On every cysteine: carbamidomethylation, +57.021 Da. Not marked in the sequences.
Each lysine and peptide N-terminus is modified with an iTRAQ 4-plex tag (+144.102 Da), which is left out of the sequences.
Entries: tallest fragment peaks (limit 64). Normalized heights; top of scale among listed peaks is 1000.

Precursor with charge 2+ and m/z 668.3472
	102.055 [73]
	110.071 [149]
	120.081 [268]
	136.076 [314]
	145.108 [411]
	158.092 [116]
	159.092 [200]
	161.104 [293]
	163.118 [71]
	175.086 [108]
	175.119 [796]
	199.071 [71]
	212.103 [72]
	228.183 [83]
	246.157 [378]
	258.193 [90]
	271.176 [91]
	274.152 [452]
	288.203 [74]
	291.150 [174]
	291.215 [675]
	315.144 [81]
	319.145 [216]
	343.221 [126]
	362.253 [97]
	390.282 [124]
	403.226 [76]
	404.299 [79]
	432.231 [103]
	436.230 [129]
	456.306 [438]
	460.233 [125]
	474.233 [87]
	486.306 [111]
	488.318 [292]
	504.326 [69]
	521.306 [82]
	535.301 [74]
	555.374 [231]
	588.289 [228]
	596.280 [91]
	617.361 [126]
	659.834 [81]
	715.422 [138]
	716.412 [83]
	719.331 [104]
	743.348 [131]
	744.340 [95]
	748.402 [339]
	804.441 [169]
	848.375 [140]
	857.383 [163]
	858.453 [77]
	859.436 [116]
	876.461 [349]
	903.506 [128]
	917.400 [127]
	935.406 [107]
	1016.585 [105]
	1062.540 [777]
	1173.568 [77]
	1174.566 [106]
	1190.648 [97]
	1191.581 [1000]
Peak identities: 175.12 is y(1) +R, 288.20 is y(2) +I, 488.32 is y(4) +SL, 617.36 is y(5) +E, 748.40 is y(6) +M, 876.46 is y(7) +Q, 1062.54 is y(8) +W, 274.15 is b(1) +E, 460.23 is b(2) +W, 588.29 is b(3) +Q, 719.33 is b(4) +M, 848.38 is b(5) +E, 935.41 is b(6) +S, 158.09 is y(1)-NH3, 271.18 is y(2)-NH3, 858.45 is y(7)-H2O, 859.44 is y(7)-NH3, 917.40 is b(6)-H2O, 246.16 is a(1), 659.83 is parent-NH3 2+, 315.14 is internal-WQ, 102.06 is Imm-E, 159.09 is Imm-W, 145.11 is whole tag
Putative peptide: EWQMESLIR
Assignment confidence: near certain
Alternative assignments: none
PTMs: only the fixed ones
Elemental formula: C56[13C]3H94N15[15N]O17S
Theoretical neutral mass: 1334.6775 Da
Mass error: +1.8 ppm
Explained intensity: 45%
Backbone bonds with an ion: 8 of 8
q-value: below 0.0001
From protein: Intraflagellar transport protein 122 homolog (Ift122, Q6NWV3)
Protein positions: 407-415
Organism: Mus musculus

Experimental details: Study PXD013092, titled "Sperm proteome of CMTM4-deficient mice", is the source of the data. The sample was taken from Mus musculus. Cmtm4 knockout mice made by CRISPR-Cas9 show male infertility. Sperm proteins from pooled knockout and wild-type mice were compared by iTRAQ-labelled quantitative proteomics. Conditions of this sample: material: sperm; itraq mix: Cmtm4 knockout and wild type. Protease for the digest: trypsin. Recorded on Q Exactive.